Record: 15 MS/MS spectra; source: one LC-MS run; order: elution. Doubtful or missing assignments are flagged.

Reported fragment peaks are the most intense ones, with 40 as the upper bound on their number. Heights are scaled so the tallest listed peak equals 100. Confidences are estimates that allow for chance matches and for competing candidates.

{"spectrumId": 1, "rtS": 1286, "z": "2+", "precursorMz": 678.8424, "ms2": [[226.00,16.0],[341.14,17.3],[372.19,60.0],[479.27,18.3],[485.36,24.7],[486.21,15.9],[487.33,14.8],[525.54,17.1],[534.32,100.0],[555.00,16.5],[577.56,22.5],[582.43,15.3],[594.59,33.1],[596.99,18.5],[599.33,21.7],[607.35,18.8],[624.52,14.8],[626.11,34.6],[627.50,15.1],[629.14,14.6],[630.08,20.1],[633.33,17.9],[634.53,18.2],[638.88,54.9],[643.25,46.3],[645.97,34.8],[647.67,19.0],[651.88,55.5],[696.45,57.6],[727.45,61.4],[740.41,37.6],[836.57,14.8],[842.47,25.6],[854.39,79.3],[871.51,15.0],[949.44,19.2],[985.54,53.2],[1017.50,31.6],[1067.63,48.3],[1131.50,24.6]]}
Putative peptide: (fo)-SSSPQDKNLPQK
Estimated probability: 0.75
Not ruled out: S(fo)SSPQDKNLPQK (0.05); SS(fo)SPQDKNLPQK (0.05)
Same sequence; the site is what is uncertain.
Neutral mass: 1355.670 Da
What each peak is (best match): y9(2+) (534.32); b8-18 (854.39); y6 (727.45); y3 (372.19); b9 (985.54); y9 (1067.63); b7-18 (740.41); y7 (842.47); y4 (485.36); y5 (599.33); y9-18(2+) (525.54); y5-17 (582.43)

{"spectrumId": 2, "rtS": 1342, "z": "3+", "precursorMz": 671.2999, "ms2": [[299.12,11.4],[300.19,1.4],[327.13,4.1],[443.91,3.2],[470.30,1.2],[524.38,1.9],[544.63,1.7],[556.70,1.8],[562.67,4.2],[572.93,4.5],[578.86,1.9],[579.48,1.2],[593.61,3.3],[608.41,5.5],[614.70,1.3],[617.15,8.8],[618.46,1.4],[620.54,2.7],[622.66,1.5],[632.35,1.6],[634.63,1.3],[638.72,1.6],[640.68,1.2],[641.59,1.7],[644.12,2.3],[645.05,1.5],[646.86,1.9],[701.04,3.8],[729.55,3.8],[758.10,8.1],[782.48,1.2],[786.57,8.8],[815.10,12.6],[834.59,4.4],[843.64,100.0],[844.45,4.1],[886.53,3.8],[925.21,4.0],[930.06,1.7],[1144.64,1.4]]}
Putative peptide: YYGGGGGGGAAGGGSPGDK(cam)AEGR
Estimated probability: 0.40
Not ruled out: YYGGGGGGGAAGGGSPGDKAE(cam)GR (0.25); YYGGGGGGGAAGGGSPGD(cam)KAEGR (0.05)
Same sequence; the site is what is uncertain.
Neutral mass: 2010.878 Da
What each peak is (best match): y21(2+) (843.64); y20(2+) (815.10); a2 (299.12); y19(2+) (786.57); y5 or y22(3+) (617.15); y18(2+) (758.10); y13(2+) (608.41); y12(2+) (572.93); y21(3+) (562.67); b2 (327.13); y16(2+) (701.04); y8 (886.53); y17(2+) (729.55); y8(2+) (443.91); y14(2+) (644.12)

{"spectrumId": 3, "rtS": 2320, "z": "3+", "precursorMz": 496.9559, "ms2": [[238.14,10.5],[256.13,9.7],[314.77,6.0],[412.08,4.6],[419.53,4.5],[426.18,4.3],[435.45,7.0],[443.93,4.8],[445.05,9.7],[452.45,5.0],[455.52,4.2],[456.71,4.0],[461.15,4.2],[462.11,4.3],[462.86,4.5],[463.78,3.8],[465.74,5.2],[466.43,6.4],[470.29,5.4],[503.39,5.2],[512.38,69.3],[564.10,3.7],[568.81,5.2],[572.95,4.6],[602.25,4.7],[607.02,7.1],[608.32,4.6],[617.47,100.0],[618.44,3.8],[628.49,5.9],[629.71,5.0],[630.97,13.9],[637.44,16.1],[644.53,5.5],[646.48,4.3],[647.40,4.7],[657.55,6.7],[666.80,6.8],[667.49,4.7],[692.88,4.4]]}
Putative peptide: (fo)-KVPLPGPGSPEVKR
Estimated probability: 0.45
Not ruled out: K(fo)VPLPGPGSPEVKR (0.40)
Same sequence; the site is what is uncertain.
Neutral mass: 1487.846 Da
What each peak is (best match): y12(2+) (617.47); y10(2+) (512.38); b2-18 (238.14); y13(3+) (445.05); b2 (256.13); b4 (466.43); y5 (628.49)

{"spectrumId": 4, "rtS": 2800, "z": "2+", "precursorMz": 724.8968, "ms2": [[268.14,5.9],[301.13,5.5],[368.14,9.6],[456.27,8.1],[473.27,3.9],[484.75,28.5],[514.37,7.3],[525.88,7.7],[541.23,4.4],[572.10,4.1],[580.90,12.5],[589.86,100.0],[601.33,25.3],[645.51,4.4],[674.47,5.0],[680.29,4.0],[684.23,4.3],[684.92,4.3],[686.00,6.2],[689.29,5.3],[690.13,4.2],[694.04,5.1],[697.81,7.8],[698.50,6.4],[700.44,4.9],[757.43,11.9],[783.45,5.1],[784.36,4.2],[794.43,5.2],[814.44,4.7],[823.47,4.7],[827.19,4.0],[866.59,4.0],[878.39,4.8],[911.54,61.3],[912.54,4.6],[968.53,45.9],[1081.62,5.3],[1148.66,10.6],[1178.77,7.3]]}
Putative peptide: (fo)-LEPLGPGGVSGRPGK
Estimated probability: 0.85
Mods: formylation on the N-terminus | Molecular formula: C63H105N19O20 | Theoretical neutral mass: 1447.7783 Da | Share of listed intensity explained: 77% | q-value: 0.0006 | Neutral mass: 1447.779 Da
What each peak is: y13(2+) (589.86); y10 (911.54); y11 (968.53); y11(2+) (484.75); y6 (601.33); y13-18(2+) (580.90); y8 (757.43); b12 (1148.66); b3 (368.14); y10(2+) (456.27); y13 (1178.77); y5 (514.37); y3 (301.13); y12 (1081.62); b7-18 (674.47); y7 (700.44); y9 (814.44); y10 iso1 (912.54); y12(2+) (541.23)

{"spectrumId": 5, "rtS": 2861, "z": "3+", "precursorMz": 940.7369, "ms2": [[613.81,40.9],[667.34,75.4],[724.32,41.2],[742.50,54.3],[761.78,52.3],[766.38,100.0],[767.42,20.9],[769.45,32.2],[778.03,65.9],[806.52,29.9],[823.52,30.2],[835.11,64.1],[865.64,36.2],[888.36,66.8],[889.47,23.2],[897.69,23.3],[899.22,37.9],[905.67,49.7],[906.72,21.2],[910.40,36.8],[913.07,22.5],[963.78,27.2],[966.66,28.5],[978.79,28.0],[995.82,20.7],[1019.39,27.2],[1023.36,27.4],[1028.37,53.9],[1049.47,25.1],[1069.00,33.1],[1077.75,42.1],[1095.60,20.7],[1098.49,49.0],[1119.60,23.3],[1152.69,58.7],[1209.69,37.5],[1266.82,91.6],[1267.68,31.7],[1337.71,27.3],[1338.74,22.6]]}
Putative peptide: SC(cam)H(cam)GNC(cam)DPIQQEAGGGETVVTFEDR
Estimated probability: 0.45
Not ruled out: SC(cam)HGNC(cam)D(cam)PIQQEAGGGETVVTFEDR (0.20); (cam)-SC(cam)HGNC(cam)DPIQQEAGGGETVVTFEDR (0.05)
Same sequence; the site is what is uncertain.
Neutral mass: 2819.189 Da
What each peak is (best match): y6 (766.38); y5 (667.34); b7 (888.36); b13(2+) (778.03); b15(2+) (835.11); y10 (1152.69); b12(2+) (742.50); b19(2+) (1028.37); b9 (1098.49); b20(2+) (1077.75); b10(2+) (613.81); y11 (1209.69); y7 (865.64); b14(2+) (806.52); y8 (966.66); b18(2+) (978.79); y13 (1337.71); b19-18(2+) or b19-17(2+) (1019.39); b7 iso1 (889.47); y13 iso1 (1338.74); y6 iso1 (767.42); y9 (1095.60)

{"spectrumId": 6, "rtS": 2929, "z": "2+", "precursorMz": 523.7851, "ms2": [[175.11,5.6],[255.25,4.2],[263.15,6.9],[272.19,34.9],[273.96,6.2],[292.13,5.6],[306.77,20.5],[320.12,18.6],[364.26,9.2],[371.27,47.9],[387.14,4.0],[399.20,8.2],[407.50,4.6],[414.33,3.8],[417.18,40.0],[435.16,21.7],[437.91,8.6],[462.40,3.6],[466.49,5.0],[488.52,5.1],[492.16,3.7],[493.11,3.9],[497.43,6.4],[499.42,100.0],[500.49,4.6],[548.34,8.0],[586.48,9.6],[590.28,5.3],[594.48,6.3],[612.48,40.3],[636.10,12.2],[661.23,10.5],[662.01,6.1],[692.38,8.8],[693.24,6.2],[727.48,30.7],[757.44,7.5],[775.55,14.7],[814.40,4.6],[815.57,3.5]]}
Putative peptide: (fo)-SGFDIKVPR
Estimated probability: 0.90
Mods: formylation on the N-terminus | Molecular formula: C47H75N13O14 | Theoretical neutral mass: 1045.5556 Da | Share of listed intensity explained: 78% | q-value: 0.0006 | Neutral mass: 1045.556 Da
What each peak is: y4 (499.42); y3 (371.27); y5 (612.48); b4-18 (417.18); y2 (272.19); y6 (727.48); b4 (435.16); y5(2+) (306.77); b3 (320.12); b7 (775.55); y6(2+) (364.26); y7(2+) (437.91); b5 (548.34); b7-18 (757.44); y5-18 (594.48); a3 (292.13); y1 (175.11); y8(2+) (466.49); y4 iso1 (500.49); y2-17 (255.25)

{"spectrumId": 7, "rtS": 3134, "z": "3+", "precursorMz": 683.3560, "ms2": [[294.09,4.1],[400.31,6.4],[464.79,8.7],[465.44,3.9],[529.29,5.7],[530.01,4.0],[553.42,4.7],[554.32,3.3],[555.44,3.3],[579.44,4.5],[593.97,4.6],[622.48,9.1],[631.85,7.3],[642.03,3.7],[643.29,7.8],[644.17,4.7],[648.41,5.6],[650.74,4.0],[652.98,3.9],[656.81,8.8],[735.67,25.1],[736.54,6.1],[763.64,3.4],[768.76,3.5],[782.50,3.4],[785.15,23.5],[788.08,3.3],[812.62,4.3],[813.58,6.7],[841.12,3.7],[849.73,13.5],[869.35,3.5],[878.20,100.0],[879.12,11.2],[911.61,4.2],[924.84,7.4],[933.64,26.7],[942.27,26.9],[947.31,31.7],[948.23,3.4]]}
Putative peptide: (fo)-HQGEVLAVEEERAQVLGR
Estimated probability: 0.85
Mods: formylation on the N-terminus | Molecular formula: C86H142N28O30 | Theoretical neutral mass: 2047.0447 Da | Share of listed intensity explained: 55% | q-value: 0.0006 | Neutral mass: 2047.046 Da
What each peak is: y16(2+) (878.20); y17(2+) (942.27); y13(2+) (735.67); y14(2+) (785.15); y15(2+) (849.73); y17-18(3+) (622.48); y8(2+) (464.79); y9(2+) (529.29); y10(2+) (593.97); b5 (579.44); b2 (294.09); y7-17 (782.50)

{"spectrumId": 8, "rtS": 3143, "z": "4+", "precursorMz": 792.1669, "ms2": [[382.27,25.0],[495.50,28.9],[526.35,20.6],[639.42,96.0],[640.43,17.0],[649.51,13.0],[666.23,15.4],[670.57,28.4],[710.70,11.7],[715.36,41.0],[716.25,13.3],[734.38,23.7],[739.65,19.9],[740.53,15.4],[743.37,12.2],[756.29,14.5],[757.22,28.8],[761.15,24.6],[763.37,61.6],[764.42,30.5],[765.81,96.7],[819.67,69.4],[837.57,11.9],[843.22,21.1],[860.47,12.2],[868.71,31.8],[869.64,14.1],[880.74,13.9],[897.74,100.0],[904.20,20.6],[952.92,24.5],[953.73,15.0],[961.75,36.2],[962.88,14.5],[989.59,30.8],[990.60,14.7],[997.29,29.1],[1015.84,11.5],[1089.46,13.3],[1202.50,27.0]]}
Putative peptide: (fo)-RDILITQM(ox)GTAQGVGLKPGPVPEPGAEPHR
Estimated probability: 0.75
Neutral mass: 3164.638 Da
What each peak is: y18(2+) (897.74); b5 (639.42); y16(2+) (819.67); y7 (763.37); b13(2+) (715.36); y19(2+) (961.75); b7 or y17(2+) (868.71); y9 (989.59); y7 iso1 (764.42); y20(2+) (997.29); y9(2+) (495.50); y13(2+) (670.57); b23(2+) (1202.50); y7(2+) (382.27); y25(3+) (843.22); b4 (526.35); b5 iso1 (640.43); y9 iso1 (990.60); b21(2+) (1089.46)

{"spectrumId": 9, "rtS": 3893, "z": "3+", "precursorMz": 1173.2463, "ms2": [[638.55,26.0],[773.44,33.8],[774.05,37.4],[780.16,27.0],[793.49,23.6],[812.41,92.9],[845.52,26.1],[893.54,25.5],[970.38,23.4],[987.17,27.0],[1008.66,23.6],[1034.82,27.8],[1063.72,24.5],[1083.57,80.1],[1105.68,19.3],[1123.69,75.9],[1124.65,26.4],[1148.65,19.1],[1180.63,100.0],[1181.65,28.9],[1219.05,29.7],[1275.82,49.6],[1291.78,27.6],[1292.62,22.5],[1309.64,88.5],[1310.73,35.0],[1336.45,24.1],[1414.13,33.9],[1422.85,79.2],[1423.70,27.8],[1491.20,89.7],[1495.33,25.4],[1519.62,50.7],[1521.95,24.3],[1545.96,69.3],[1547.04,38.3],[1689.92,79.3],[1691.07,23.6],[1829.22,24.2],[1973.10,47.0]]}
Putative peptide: (fo)-LEPLGPGGVSGRPGKDPGEPAVLEGPTLPC(cam)C(cam)YGR
Estimated probability: 0.35
Neutral mass: 3516.717 Da
What each peak is: y10 (1180.63); y6 (812.41); y29(2+) (1491.20); y11 (1309.64); y32(3+) (1083.57); y15 (1689.92); y12 (1422.85); y9 (1123.69); b16 (1545.96); y30(2+) (1519.62); y18 (1973.10); b16 iso1 (1547.04); y11 iso1 (1310.73); y27(2+) (1414.13); b16(2+) (773.44); y10 iso1 (1181.65); y12 iso1 (1423.70); b24(3+) (780.16); y18(2+) (987.17); y9 iso1 (1124.65); y15(2+) (845.52); y13 (1521.95); y15 iso1 (1691.07); b12 (1148.65)

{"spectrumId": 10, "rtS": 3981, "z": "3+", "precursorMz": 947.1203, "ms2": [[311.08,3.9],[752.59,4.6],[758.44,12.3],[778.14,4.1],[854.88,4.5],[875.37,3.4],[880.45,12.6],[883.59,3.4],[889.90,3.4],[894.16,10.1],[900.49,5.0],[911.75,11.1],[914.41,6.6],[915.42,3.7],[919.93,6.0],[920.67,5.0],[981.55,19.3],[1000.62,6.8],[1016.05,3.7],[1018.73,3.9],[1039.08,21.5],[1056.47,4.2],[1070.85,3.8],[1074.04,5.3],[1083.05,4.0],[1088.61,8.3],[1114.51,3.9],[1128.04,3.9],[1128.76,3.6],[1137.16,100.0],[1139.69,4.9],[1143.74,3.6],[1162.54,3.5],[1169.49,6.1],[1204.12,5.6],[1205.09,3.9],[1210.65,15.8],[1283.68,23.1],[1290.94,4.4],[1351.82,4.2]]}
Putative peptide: (fo)-GSSC(cam)FPVDTTGFSLHSAIYAARPDVR
Estimated probability: 0.30
Not ruled out: GSS(fo)C(cam)FPVDTTGFSLHSAIYAARPDVR (0.05); GS(fo)SC(cam)FPVDTTGFSLHSAIYAARPDVR (0.05)
Same sequence; the site is what is uncertain.
Neutral mass: 2838.339 Da
What each peak is (best match): y21(2+) (1137.16); b24(2+) (1283.68); y19(2+) (1039.08); y18(2+) (981.55); y22(2+) (1210.65); y16(2+) (880.45); y21(3+) (758.44); y20(2+) (1088.61); y23(2+) (1290.94); y21-18(2+) (1128.04); y10-17 (1114.51)

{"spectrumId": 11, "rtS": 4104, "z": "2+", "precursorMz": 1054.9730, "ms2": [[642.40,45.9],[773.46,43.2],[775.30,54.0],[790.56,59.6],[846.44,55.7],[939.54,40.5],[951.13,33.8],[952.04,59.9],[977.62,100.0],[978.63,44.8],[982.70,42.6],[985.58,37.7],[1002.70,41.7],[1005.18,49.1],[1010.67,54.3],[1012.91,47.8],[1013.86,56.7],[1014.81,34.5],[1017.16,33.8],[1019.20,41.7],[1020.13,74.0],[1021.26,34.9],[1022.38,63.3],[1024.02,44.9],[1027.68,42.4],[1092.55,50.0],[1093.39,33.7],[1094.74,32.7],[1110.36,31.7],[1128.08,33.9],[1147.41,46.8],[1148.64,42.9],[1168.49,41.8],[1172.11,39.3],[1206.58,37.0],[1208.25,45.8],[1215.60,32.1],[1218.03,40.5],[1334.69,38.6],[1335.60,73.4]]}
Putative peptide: none found
Neutral mass: 2107.931 Da

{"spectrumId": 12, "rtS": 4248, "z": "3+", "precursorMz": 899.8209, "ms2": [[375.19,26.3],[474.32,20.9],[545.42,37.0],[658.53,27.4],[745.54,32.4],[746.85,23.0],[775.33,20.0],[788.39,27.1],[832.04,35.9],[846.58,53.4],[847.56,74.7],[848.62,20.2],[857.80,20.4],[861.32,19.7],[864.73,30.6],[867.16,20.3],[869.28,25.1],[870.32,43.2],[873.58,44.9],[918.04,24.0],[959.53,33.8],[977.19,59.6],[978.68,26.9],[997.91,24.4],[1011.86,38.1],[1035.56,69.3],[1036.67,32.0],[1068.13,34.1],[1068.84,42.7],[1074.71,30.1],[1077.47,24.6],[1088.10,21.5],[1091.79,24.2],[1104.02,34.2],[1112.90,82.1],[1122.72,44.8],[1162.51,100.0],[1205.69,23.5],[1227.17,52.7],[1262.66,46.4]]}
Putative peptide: TAVK(cam)PTPIILTDQGMDLTSLAVEAR
Estimated probability: 0.50
Not ruled out: (cam)-TAVKPTPIILTDQGMDLTSLAVEAR (0.15)
Same sequence; the site is what is uncertain.
Neutral mass: 2696.441 Da
What each peak is (best match): b22(2+) (1162.51); b21(2+) (1112.90); b8-18 (847.56); b18(2+) (977.19); y8 (846.58); y12 or b24(2+) (1262.66); b16(2+) (870.32); y5 (545.42); b20-18(2+) (1068.13); y9 (959.53); y7 (745.54); y10 (1074.71); y6 (658.53); b9 (978.68); y3 (375.19); b20(2+) (1077.47); b10 (1091.79); y11 (1205.69); b14(2+) (746.85); y4 (474.32)

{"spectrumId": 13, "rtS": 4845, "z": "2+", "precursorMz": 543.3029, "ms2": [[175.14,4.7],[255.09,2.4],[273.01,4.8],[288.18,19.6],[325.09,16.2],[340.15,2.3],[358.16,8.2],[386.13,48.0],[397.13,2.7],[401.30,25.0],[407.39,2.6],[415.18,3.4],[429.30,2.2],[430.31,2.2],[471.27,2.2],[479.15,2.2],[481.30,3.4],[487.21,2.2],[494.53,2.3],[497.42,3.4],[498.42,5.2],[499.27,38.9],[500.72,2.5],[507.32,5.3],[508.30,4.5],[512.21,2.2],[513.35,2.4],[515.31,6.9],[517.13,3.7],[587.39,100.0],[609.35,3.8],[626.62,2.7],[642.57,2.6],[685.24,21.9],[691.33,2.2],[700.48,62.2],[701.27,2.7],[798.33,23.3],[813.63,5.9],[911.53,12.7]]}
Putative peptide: (fo)-DEIIWLLR
Estimated probability: 0.90
Mods: formylation on the N-terminus | Molecular formula: C51H80N12O14 | Theoretical neutral mass: 1084.5917 Da | Share of listed intensity explained: 82% | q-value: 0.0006 | Neutral mass: 1084.591 Da
What each peak is: y4 (587.39); y5 (700.48); b3 (386.13); b4 (499.27); y3 (401.30); b6 (798.33); b5 (685.24); y2 (288.18); b7 (911.53); a3 (358.16); y6 (813.63); b2 (273.01); y1 (175.14); b4-18 (481.30); y6(2+) (407.39); b2-18 (255.09); a4 (471.27)

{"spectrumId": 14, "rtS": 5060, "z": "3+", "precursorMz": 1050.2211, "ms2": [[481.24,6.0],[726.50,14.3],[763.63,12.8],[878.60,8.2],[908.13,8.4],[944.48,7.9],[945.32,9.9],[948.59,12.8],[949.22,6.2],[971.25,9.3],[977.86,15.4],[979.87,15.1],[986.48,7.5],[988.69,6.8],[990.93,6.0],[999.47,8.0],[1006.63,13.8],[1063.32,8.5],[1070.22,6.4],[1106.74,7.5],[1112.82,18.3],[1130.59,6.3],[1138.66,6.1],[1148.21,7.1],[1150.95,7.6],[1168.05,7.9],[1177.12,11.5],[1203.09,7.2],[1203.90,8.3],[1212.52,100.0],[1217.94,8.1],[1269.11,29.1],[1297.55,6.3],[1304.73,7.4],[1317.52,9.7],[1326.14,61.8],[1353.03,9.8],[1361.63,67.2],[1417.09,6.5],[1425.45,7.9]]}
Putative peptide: (fo)-LASQANIAQVLAELKEYATEVDVDFVRK
Estimated probability: 0.65
Not ruled out: LAS(fo)QANIAQVLAELKEYATEVDVDFVRK (0.15)
Same sequence; the site is what is uncertain.
Neutral mass: 3147.641 Da
What each peak is (best match): y21(2+) (1212.52); y24(2+) (1361.63); y23(2+) (1326.14); y22(2+) (1269.11); y19(2+) (1112.82); y8 (977.86); y26(3+) (979.87); b7 (726.50); y17(2+) or b10-18 (1006.63); y6 (763.63); y20(2+) (1177.12); y16(2+) (971.25); y18(2+) (1063.32); y24(3+) (908.13); y7 (878.60); y25(2+) (1425.45); y9 (1106.74); b5-18 (481.24)

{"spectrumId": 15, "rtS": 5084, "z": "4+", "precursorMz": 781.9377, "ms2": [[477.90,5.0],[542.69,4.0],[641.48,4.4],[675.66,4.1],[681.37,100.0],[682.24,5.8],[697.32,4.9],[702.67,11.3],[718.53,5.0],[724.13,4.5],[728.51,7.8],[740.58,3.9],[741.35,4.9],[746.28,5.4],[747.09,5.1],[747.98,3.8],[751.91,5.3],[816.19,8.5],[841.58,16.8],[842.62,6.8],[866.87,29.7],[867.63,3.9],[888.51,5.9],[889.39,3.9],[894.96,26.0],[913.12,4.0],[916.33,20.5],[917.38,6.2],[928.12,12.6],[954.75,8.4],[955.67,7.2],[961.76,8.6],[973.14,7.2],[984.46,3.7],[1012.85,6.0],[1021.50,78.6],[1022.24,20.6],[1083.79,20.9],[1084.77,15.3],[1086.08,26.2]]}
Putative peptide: (fo)-YVNNLNTDQLSVALLKGAVELENLPLKK
Estimated probability: 0.30
Neutral mass: 3123.722 Da
What each peak is: b19(2+) (1021.50); b20(2+) (1086.08); y9 (1083.79); y7 (841.58); y9 iso1 (1084.77); y18(2+) (961.76); y8 (954.75); b6-18 (728.51); y7 iso1 (842.62); y8(2+) (477.90)

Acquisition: The study covers Mus musculus and Rattus norvegicus. The peptides come from proteins digested with trypsin. Fragment masses are of low resolution, good to about 0.5 m/z.